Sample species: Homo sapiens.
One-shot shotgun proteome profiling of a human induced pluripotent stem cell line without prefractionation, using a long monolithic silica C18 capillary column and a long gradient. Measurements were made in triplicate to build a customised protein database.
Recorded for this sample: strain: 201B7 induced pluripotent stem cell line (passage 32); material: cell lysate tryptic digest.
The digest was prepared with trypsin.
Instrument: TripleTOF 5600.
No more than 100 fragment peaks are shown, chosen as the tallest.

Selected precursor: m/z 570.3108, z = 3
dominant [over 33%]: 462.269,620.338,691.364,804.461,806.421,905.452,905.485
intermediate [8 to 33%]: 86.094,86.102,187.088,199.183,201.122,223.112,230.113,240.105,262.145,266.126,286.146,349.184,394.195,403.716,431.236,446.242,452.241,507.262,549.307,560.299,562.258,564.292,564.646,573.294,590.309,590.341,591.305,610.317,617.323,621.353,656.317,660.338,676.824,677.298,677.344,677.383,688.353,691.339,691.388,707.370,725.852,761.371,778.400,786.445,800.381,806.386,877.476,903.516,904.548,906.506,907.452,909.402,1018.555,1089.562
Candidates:
1. HQQLLGEVLTQLSSR (prob. 98%)
Modified residues: none; Share of listed intensity explained: 48%; Cleavages seen: 9 of 14; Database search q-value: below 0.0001; Observed mass: 1707.911 Da; Stretches of unproven order: Q3-L4, L5-G6, T10-Q11, S13-R15
Peak annotations:
- 86.094: immonium L/I
- 201.122: int LS
- 230.113: int TQ
- 266.126: b2
- 349.184: y3
- 403.716: b7++
- 462.269: y4
- 507.262: b4
- 564.646: p-NH3+++
- 573.294: y5-NH3
- 660.338: b6-NH3
- 677.383: b6
- 691.364: y6
- 786.445: y14++
- 804.461: y7
- 806.421: b7
- 903.516: y8
- 905.485: b8
- 1018.555: b9